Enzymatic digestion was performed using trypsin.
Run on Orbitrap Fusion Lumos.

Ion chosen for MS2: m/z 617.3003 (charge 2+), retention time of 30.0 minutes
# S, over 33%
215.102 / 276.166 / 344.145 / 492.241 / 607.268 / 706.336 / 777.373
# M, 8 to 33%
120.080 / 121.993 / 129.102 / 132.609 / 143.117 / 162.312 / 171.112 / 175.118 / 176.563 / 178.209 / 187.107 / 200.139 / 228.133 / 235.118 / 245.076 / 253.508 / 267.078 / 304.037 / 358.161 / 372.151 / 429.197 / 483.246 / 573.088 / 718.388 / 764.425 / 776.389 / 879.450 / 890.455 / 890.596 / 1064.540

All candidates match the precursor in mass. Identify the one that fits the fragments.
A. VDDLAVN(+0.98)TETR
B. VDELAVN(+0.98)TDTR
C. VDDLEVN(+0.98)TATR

Candidate B: VDELAVN(+0.98)TDTR. b and y ions with a match: 3 for A, 9 for B and 3 for C.

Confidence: very high
Assignments: 175.118 (y(1)); 276.166 (y(2)); 492.241 (y(4)); 607.268 (y(5)); 706.336 (y(6)); 777.373 (y(7)); 890.455 (y(8)); 215.102 (b(2)); 344.145 (b(3)); 187.107 (a(2)); 143.117 (int(AV-CO)); 171.112 (int(AV)); 245.076 (int(DE)); 358.161 (int(DEL)); 429.197 (int(DELA))